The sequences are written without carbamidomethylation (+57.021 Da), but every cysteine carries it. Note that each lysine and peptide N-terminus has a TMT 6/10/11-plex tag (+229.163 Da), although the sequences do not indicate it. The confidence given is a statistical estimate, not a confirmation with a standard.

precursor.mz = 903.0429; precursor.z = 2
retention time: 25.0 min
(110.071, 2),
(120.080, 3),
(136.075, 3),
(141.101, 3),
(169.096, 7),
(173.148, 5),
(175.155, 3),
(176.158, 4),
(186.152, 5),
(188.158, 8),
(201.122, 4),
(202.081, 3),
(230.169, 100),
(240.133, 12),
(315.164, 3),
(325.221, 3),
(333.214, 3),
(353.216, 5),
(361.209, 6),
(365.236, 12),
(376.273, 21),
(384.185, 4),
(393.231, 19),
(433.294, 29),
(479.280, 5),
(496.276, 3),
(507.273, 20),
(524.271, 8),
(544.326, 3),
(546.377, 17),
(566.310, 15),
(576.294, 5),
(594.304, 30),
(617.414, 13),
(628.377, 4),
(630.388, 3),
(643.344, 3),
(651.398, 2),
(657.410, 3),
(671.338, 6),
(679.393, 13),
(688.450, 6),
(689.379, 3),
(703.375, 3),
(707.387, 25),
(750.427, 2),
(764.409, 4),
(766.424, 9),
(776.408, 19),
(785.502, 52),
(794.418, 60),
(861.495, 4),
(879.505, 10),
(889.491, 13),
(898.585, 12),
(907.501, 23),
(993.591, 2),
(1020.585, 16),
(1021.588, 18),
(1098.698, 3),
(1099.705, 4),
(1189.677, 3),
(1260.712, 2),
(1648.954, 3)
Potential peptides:
1) YNSLSILPAALGK, confident
Formula: C78[13C]8H143N17[15N]2O22 | Calculated mass: 1804.0864 Da | Precursor mass error: -8.4 ppm | Bonds covered: 12 of 12 | Precursor neutral mass: 1804.071 Da | Order not fixed by the main ion series: none
Labelled peaks: 230.17 -> tag ion | 794.42 -> b5 | 785.50 -> y6 | 594.30 -> b3 | 433.29 -> y2 | 707.39 -> b4 | 907.50 -> b6 | 376.27 -> y1 | 507.27 -> b2 | 393.23 -> b1 | 776.41 -> b5-H2O | 1021.59 -> b7 13C | 546.38 -> y3 | 1020.59 -> b7 | 566.31 -> a3 | 889.49 -> b6-H2O | 679.39 -> a4 | 617.41 -> y4 | 365.24 -> a1 | 898.59 -> y7 | 240.13 -> internal PAA | 879.51 -> a6 | 766.42 -> a5 | 169.10 -> internal PA | 688.45 -> y5 | 479.28 -> a2 | 576.29 -> b3-H2O | 353.22 -> internal LPAA | 1099.71 -> y9 13C | 201.12 -> internal SL | 1098.70 -> y9 | 141.10 -> internal PA-CO | 136.08 -> Imm-Y | 202.08 -> internal NS | 315.16 -> internal NSL | 689.38 -> b4-H2O

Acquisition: They suggest casein labelled with tandem mass tags (TMT) and measured in four runs, possibly as a method or standard test. Protein cleavage by trypsin. Fragmentation type: HCD.